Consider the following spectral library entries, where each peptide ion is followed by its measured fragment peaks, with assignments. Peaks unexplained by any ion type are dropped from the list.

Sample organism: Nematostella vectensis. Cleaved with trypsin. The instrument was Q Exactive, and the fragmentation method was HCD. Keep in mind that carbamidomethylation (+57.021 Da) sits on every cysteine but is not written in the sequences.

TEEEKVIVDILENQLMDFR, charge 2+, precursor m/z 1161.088
175.1193	15	y1
203.1025	11	a2
214.1550	4	internal-QL-CO
231.0971	29	b2
240.1339	20	internal-EK-H2O
241.0818	4	internal-EE-H2O
242.1498	8	internal-QL
258.1440	9	internal-EK
259.0916	13	internal-EE
305.1606	4	y2-NH3
322.1871	98	y2
342.1299	4	b3-H2O
357.2129	5	internal-EKV
360.1389	22	b3
369.1762	11	internal-EEK-H2O
387.1882	8	internal-EEK
437.2145	13	y3
440.3223	4	internal-KVIV
461.1867	6	a4
471.1698	7	b4-H2O
486.2563	7	internal-EEKV
489.1829	41	b4
568.2534	13	y4
599.2632	5	b5-H2O
617.2769	27	b5
681.3344	12	y5
688.3486	10	a6
698.3315	27	b6-H2O
716.3455	100	b6
801.4332	5	a7
809.3937	8	y6
811.4109	6	b7-H2O
829.4287	47	b7
910.4859	4	b8-H2O
917.0057	8	y15 2+
923.4392	28	y7
928.4965	30	b8
981.5154	5	y16 2+
1043.5255	14	b9
1052.4803	30	y8
1152.0724	4	prec-H2O 2+
1152.5831	13	prec-NH3 2+
1156.6046	10	b10
1165.5662	35	y9
1269.6890	6	b11
1278.6504	42	y10
1376.6542	4	y11-NH3
1393.6788	68	y11
1398.7402	7	b12
1492.7448	81	y12
1605.8312	89	y13
1704.8993	43	y14
1832.9836	5	y15
Match confidence: confident, 99%